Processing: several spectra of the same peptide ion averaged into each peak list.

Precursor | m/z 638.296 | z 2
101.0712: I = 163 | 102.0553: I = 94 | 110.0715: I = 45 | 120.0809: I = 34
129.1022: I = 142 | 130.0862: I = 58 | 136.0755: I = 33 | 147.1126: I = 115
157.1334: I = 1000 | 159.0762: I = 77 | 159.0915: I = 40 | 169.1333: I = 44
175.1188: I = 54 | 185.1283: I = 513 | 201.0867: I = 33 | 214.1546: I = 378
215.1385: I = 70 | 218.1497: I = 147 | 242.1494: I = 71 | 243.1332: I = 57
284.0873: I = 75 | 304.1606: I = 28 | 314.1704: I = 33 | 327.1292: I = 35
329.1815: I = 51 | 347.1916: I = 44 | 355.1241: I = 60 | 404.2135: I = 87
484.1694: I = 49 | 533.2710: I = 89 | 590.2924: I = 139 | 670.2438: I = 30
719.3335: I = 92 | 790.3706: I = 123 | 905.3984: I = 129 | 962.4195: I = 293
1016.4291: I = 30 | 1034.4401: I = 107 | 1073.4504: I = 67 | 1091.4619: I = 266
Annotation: a2 157.1334, b2 185.1283, y8 962.4195, y9 1091.4619, y2 218.1497, y1-H2O 129.1022, y7 905.3984, y6 790.3706, y1 147.1126, imm(E) 102.0553, y5 719.3335, y4 533.2710, internal LE-CO 215.1385, y9-H2O 1073.4504, y1-NH3 130.0862, internal LE 243.1332, y3-H2O 329.1815, y3 347.1916, imm(W) 159.0915, internal EA 201.0867, b3 314.1704
Best match: ALEGDAE[Carbamidomethyl]WEAK (likely, 75%); or ALEGDAEWE[Carbamidomethyl]AK (unlikely, 25%)

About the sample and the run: Source species: Escherichia coli. The method of fragmentation was HCD.